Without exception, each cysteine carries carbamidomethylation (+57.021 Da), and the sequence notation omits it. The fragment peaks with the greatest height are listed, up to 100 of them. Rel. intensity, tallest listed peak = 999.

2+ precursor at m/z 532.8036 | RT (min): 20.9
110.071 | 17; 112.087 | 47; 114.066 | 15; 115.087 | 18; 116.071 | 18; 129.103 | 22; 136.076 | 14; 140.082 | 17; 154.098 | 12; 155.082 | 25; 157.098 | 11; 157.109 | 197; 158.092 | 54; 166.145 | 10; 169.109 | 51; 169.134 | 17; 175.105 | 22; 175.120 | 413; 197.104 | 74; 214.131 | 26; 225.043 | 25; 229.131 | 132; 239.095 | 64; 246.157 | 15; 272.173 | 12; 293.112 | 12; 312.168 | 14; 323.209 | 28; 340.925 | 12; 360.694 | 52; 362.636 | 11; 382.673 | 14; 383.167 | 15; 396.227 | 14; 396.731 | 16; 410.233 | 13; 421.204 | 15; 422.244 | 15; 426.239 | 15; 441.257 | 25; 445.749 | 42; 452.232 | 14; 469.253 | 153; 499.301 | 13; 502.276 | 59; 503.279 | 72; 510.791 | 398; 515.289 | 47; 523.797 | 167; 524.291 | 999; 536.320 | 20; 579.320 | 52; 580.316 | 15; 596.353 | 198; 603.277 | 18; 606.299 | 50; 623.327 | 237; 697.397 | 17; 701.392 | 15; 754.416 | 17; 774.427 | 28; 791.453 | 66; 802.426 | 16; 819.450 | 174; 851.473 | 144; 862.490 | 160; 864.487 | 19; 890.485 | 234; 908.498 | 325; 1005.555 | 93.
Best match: RGPGTPGPVAR 99%
Mods: none
Calculated monoisotopic mass: 1063.5887 Da
Error: +3.7 ppm
Share of listed intensity explained: 77%
Bond coverage: 10 of 10
Taxon: Homo sapiens
Neutral mass: 1063.593 Da
Order taken from the database: none
Peak assignments: 112.09 -> R-NH3 immonium, 155.08 -> GP internal, 157.11 -> y1-H2O, 158.09 -> y1-NH3, 175.12 -> y1, 197.10 -> b2-NH3, 214.13 -> b2, 229.13 -> y2-NH3, 246.16 -> y2, 312.17 -> b7^2+, 360.69 -> b8^2+, 410.23 -> b9^2+, 422.24 -> PGPVA internal, 426.24 -> y9^2+, 441.26 -> a5, 445.75 -> b10^2+, 452.23 -> b5-NH3, 469.25 -> b5, 499.30 -> y5, 523.80 -> prec-H2O^2+, 524.29 -> prec-NH3^2+, 579.32 -> y6-NH3, 596.35 -> y6, 606.30 -> b7-NH3, 623.33 -> b7, 697.40 -> y7, 754.42 -> y8, 791.45 -> a9, 802.43 -> b9-NH3, 819.45 -> b9, 851.47 -> y9, 862.49 -> a10, 890.49 -> b10, 908.50 -> y10

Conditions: organism=Homo sapiens. Digest: trypsin. Fragmentation mode: HCD.